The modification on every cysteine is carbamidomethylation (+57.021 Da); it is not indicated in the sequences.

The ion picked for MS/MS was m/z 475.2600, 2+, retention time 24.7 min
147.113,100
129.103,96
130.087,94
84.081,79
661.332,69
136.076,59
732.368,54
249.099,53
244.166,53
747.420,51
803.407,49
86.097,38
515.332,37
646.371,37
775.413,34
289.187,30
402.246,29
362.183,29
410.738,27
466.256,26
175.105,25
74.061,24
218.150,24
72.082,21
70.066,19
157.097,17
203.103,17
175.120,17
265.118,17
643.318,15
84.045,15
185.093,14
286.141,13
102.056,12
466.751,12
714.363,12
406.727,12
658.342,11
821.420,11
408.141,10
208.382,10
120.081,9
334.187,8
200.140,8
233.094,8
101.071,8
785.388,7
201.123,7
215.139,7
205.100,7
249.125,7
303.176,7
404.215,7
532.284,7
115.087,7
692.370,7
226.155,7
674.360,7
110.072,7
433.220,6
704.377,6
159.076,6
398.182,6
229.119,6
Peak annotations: {"y1": 147.113, "y2": 218.150, "y3": 289.187, "y4": 404.215, "y7^2": 410.738, "b3": 433.220, "b5": 661.332, "b6": 732.368, "b7": 803.407, "y1-18": 129.103, "y1-17": 130.087, "y2-18": 200.140, "y2-17": 201.123, "b5-18": 643.318, "b6-18": 714.363, "b7-18": 785.388, "a1": 102.056, "a2": 249.125, "a6": 704.377, "a7": 775.413, "prec-18^2": 466.256, "prec-17^2": 466.751, "imm E-18": 84.045, "imm K-17": 84.081, "imm L/I": 86.097, "imm F": 120.081}
Peptide candidates:
#1 EFRIDAAK: 0.99
Modified residues: none
Calculated mass: 948.5029 Da
Precursor error: +2.7 ppm
Share of listed intensity explained: 55%
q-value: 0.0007
Order not fixed by the main ion series: F2-R3
Probable co-eluting peptide: TTTMIVQR, 2+, precursor 475.26. Ions: y1 175.120, b2 203.103, y2 303.176, y3 402.246, y4 515.332, y5 646.371, y6 747.420

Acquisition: Species sampled: Burkholderia sp. H5.7(2011). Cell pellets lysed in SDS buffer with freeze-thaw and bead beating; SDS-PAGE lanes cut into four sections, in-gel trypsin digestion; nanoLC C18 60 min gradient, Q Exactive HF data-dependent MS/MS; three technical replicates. The sample: strain: SRS-46; genome: SAMN08567954; material: cells; treatment: untreated (no uranium); dose: 0 µM uranium; time: 1 day; medium: 4 M medium with 0.04% yeast extract. For digestion, trypsin was used.